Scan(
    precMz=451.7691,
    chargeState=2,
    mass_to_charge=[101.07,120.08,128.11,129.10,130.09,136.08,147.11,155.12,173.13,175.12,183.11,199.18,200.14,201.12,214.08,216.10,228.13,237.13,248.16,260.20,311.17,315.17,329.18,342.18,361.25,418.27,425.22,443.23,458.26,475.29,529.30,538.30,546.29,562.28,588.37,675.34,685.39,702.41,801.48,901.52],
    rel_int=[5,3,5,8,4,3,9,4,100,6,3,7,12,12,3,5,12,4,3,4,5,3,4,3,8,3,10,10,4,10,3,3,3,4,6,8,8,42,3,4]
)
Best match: TVNLNTIK - 99%
PTMs: none
Monoisotopic mass: 901.5233 Da
Explained intensity: 78%
Cleavages seen: 7 of 7
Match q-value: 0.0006
From protein: Suppressor of SWI4 1 homolog (Ppan, Q91YU8)
Location: 171-178
Neutral mass: 901.524 Da
Specificity: one end was not made by the enzyme
Residues whose order the peaks leave open: none
Annotation:
* 147.11 = y1+
* 260.20 = y2+
* 361.25 = y3+
* 475.29 = y4+
* 588.37 = y5+
* 702.41 = y6+
* 801.48 = y7+
* 201.12 = b2+
* 315.17 = b3+
* 129.10 = y1-H2O+
* 130.09 = y1-NH3+
* 458.26 = y4-NH3+
* 685.39 = y6-NH3+
* 183.11 = b2-H2O+
* 173.13 = a2+
* 200.14 = internal NL-CO
* 216.10 = internal NT
* 228.13 = internal NL
* 311.17 = internal LNT-H2O
* 329.18 = internal LNT
* 342.18 = internal NLN
* 443.23 = internal NLNT

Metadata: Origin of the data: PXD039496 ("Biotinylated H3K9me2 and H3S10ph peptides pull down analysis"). organism=Mus musculus. Sample conditions: strain: EGFP-SSC cell line; material: spermatogonial stem cell lysate; treatment: H3K9me2 peptide bait; time: 48 h differentiation co-culture; extract: biotin-streptavidin peptide pull-down, on-bead digest. The peptides result from digestion with trypsin. Source instrument: Orbitrap Fusion Lumos. Peaks come from MaxQuant's processed lists, in which most multiply charged fragments are given as 1+.